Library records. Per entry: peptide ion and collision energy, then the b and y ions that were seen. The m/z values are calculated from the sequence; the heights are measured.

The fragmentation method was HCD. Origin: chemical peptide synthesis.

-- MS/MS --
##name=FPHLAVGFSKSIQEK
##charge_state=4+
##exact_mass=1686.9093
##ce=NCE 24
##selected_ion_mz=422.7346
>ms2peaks
• 147.113 (63) "y1"
• 245.128 (12) "b2"
• 248.139 (29) "b4++"
• 276.155 (16) "y2"
• 283.658 (84) "b5++"
• 322.847 (19) "y8+++"
• 333.192 (15) "b6++"
• 341.854 (21) "y9+++"
• 366.716 (20) "y6++"
• 374.877 (43) "y10+++"
• 382.187 (83) "b3"
• 404.214 (16) "y3"
• 410.232 (143) "y7++"
• 436.250 (8) "y12+++"
• 478.753 (9) "b9++"
• 481.937 (93) "y13+++"
• 483.766 (110) "y8++"
• 495.271 (72) "b4"
• 512.277 (633) "y9++"
• 514.288 (999) "y14+++"
• 517.298 (25) "y4"
• 561.811 (276) "y10++"
• 566.309 (182) "b5"
• 586.317 (20) "b11++"
• 597.330 (131) "y11++"
• 604.330 (129) "y5"
• 642.859 (13) "b12++"
• 653.872 (109) "y12++"
• 665.377 (17) "b6"
• 706.888 (8) "b13++"
• 722.398 (72) "b7"
• 722.401 (72) "y13++"
• 732.425 (29) "y6"
• 819.457 (42) "y7"
• 869.467 (8) "b8"

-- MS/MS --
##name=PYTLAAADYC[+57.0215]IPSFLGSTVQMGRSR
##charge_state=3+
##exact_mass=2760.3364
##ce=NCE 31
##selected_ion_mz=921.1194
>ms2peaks
• 175.119 (79) "y1"
• 261.123 (599) "b2"
• 262.151 (23) "y2"
• 362.171 (789) "b3"
• 475.255 (233) "b4"
• 539.775 (16) "y10++"
• 546.292 (185) "b5"
• 596.317 (18) "y11++"
• 606.314 (16) "y5"
• 617.329 (150) "b6"
• 688.366 (40) "b7"
• 713.367 (15) "y13++"
• 761.893 (392) "y14++"
• 803.393 (59) "b8"
• 818.435 (115) "y15++"
• 833.441 (19) "y7"
• 898.451 (267) "y16++"
• 966.457 (21) "b9"
• 979.982 (862) "y17++"
• 1037.496 (485) "y18++"
• 1073.014 (759) "y19++"
• 1078.542 (42) "y10"
• 1108.533 (999) "y20++"
• 1144.052 (814) "y21++"
• 1200.594 (300) "y22++"
• 1251.117 (481) "y23++"
• 1332.649 (151) "y24++"
• 1522.779 (58) "y14"

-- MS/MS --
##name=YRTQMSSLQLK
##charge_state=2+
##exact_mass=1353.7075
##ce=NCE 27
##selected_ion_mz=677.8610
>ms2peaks
• 147.113 (534) "y1"
• 260.197 (651) "y2"
• 320.172 (84) "b2"
• 388.255 (122) "y3"
• 427.695 (59) "b7++"
• 501.340 (36) "y4"
• 548.266 (270) "b9++"
• 549.278 (33) "b4"
• 604.808 (131) "b10++"
• 675.404 (96) "y6"
• 680.318 (114) "b5"
• 767.350 (127) "b6"
• 806.444 (50) "y7"
• 854.383 (248) "b7"
• 967.467 (472) "b8"
• 1035.550 (105) "y9"
• 1095.525 (999) "b9"
• 1208.609 (522) "b10"

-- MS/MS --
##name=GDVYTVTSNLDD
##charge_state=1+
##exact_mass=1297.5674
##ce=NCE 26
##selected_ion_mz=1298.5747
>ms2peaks
• 272.124 (278) "b3"
• 536.235 (486) "b5"
• 635.304 (618) "b6"
• 664.278 (674) "y6"
• 736.351 (514) "b7"
• 763.347 (332) "y7"
• 1050.510 (999) "b10"

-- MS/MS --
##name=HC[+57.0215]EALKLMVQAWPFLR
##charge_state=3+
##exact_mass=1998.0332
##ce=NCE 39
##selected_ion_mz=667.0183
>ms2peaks
• 175.119 (677) "y1"
• 288.203 (114) "y2"
• 298.097 (352) "b2"
• 426.723 (192) "b7++"
• 427.139 (140) "b3"
• 498.177 (387) "b4"
• 532.324 (999) "y4"
• 611.261 (662) "b5"
• 718.404 (537) "y5"
• 739.356 (120) "b6"
• 789.441 (748) "y6"
• 917.499 (539) "y7"
• 1016.568 (498) "y8"
• 1147.608 (319) "y9"
• 1260.692 (186) "y10"

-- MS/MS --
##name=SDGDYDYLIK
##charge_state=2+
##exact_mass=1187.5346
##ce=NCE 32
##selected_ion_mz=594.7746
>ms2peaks
• 147.113 (390) "y1"
• 203.066 (999) "b2"
• 260.088 (205) "b3"
• 260.197 (384) "y2"
• 373.281 (230) "y3"
• 375.115 (144) "b4"
• 407.721 (34) "y6++"
• 465.234 (9) "y7++"
• 536.344 (361) "y4"
• 538.178 (16) "b5"
• 551.259 (4) "y9++"
• 651.371 (393) "y5"
• 653.205 (23) "b6"
• 814.435 (662) "y6"
• 816.268 (11) "b7"
• 929.461 (193) "y7"
• 986.483 (949) "y8"
• 1101.510 (130) "y9"